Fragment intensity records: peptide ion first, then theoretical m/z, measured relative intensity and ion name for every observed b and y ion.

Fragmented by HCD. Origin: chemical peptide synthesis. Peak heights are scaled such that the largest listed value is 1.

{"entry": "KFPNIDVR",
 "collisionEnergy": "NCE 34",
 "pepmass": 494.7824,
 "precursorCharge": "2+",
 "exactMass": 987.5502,
 "ions": [[713.394, 1.00, "y6"], [616.341, 0.95, "y5"], [274.187, 0.60, "y2"], [175.119, 0.26, "y1"], [860.462, 0.17, "y7"], [502.298, 0.14, "y4"], [357.201, 0.13, "y6++"], [276.171, 0.07, "b2"], [389.214, 0.03, "y3"], [244.137, 0.02, "b4++"], [308.674, 0.01, "y5++"], [430.735, 0.01, "y7++"]]}

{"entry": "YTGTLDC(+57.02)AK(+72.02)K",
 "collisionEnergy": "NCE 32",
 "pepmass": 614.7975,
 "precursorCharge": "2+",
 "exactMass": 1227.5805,
 "ions": [[265.118, 1.00, "b2"], [347.229, 0.62, "y2"], [147.113, 0.56, "y1"], [964.477, 0.43, "y8"], [418.266, 0.22, "y3"], [423.187, 0.15, "b4"], [322.140, 0.07, "b3"], [651.298, 0.06, "b6"], [536.271, 0.03, "b5"], [482.742, 0.02, "y8++"], [578.297, 0.01, "y4"]]}

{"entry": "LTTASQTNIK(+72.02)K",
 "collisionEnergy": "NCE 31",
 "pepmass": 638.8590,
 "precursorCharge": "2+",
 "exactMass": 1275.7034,
 "ions": [[890.494, 1.00, "y7"], [1062.579, 0.74, "y9"], [347.229, 0.62, "y2"], [961.531, 0.54, "y8"], [215.139, 0.49, "b2"], [675.404, 0.39, "y5"], [147.113, 0.37, "y1"], [803.462, 0.28, "y6"], [574.356, 0.20, "y4"], [460.313, 0.15, "y3"], [1163.627, 0.15, "y10"], [445.751, 0.07, "y7++"], [531.793, 0.06, "y9++"], [316.187, 0.05, "b3"], [930.489, 0.04, "b9"], [387.224, 0.04, "b4"], [474.256, 0.03, "b5"], [817.405, 0.02, "b8"], [582.317, 0.02, "y10++"], [703.362, 0.01, "b7"], [602.314, 0.01, "b6"], [402.235, 0.01, "y6++"], [1130.605, 0.01, "b10"], [481.269, 0.01, "y8++"]]}

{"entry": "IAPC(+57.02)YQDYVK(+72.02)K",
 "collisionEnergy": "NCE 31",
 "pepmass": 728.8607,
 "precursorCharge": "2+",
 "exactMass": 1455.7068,
 "ions": [[347.229, 1.00, "y2"], [1015.509, 0.92, "y7"], [147.113, 0.63, "y1"], [185.128, 0.45, "b2"], [609.361, 0.39, "y4"], [852.446, 0.37, "y6"], [724.388, 0.34, "y5"], [446.297, 0.27, "y3"], [508.258, 0.02, "y7++"], [733.334, 0.01, "b6"], [282.181, 0.01, "b3"], [1011.424, 0.01, "b8"], [426.727, 0.01, "y6++"]]}

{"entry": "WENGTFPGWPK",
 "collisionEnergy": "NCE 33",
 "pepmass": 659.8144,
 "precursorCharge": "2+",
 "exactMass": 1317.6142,
 "ions": [[584.319, 1.00, "y5"], [244.166, 0.87, "y2"], [1003.500, 0.52, "y9"], [316.129, 0.28, "b2"], [1132.542, 0.24, "y10"], [731.388, 0.24, "y6"], [889.457, 0.22, "y8"], [147.113, 0.15, "y1"], [430.245, 0.12, "y3"], [832.435, 0.07, "y7"], [487.266, 0.07, "y4"], [430.172, 0.04, "b3"], [292.663, 0.01, "y5++"], [366.197, 0.01, "y6++"], [487.194, 0.01, "b4"]]}

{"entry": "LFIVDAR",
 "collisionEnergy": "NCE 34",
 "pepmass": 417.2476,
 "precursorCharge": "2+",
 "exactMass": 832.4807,
 "ions": [[246.156, 1.00, "y2"], [573.336, 0.56, "y5"], [175.119, 0.26, "y1"], [720.404, 0.23, "y6"], [460.251, 0.22, "y4"], [261.160, 0.20, "b2"], [361.183, 0.09, "y3"], [360.706, 0.05, "y6++"], [287.171, 0.01, "y5++"]]}

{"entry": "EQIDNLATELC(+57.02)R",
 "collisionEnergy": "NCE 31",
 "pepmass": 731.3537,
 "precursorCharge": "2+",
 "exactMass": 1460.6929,
 "ions": [[749.361, 1.00, "y6"], [258.108, 0.63, "b2"], [1091.515, 0.51, "y9"], [678.324, 0.43, "y5"], [1204.599, 0.37, "y10"], [976.488, 0.24, "y8"], [862.445, 0.21, "y7"], [175.119, 0.19, "y1"], [335.150, 0.18, "y2"], [448.234, 0.18, "y3"], [577.276, 0.18, "y4"], [713.346, 0.10, "b6"], [600.262, 0.07, "b5"], [371.193, 0.05, "b3"], [486.219, 0.05, "b4"], [1014.474, 0.02, "b9"], [885.431, 0.01, "b8"], [784.384, 0.01, "b7"]]}

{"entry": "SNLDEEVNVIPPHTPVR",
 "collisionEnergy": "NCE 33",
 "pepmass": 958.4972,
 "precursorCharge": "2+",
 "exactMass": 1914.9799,
 "ions": [[803.452, 1.00, "y7"], [916.536, 0.35, "y8"], [175.119, 0.30, "y1"], [315.166, 0.16, "b3"], [202.082, 0.15, "b2"], [1129.648, 0.14, "y10"], [706.399, 0.08, "y6"], [371.240, 0.08, "y3"], [472.288, 0.07, "y4"], [1015.605, 0.06, "y9"], [430.193, 0.06, "b4"], [559.236, 0.06, "b5"], [1000.458, 0.06, "b9"], [688.278, 0.05, "b6"], [787.347, 0.04, "b7"], [871.441, 0.04, "b16++"]]}

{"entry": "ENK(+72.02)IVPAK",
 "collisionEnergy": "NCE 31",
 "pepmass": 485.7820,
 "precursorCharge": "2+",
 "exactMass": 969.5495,
 "ions": [[315.203, 1.00, "y3"], [147.113, 0.40, "y1"], [414.271, 0.34, "y4"], [444.209, 0.12, "b3"], [527.355, 0.12, "y5"], [218.150, 0.09, "y2"], [727.471, 0.06, "y6"], [364.239, 0.05, "y6++"], [557.293, 0.03, "b4"], [656.361, 0.02, "b5"], [244.093, 0.02, "b2"], [421.261, 0.01, "y7++"], [824.451, 0.01, "b7"], [377.211, 0.01, "b6++"], [841.514, 0.01, "y7"], [279.150, 0.01, "b4++"], [753.414, 0.01, "b6"]]}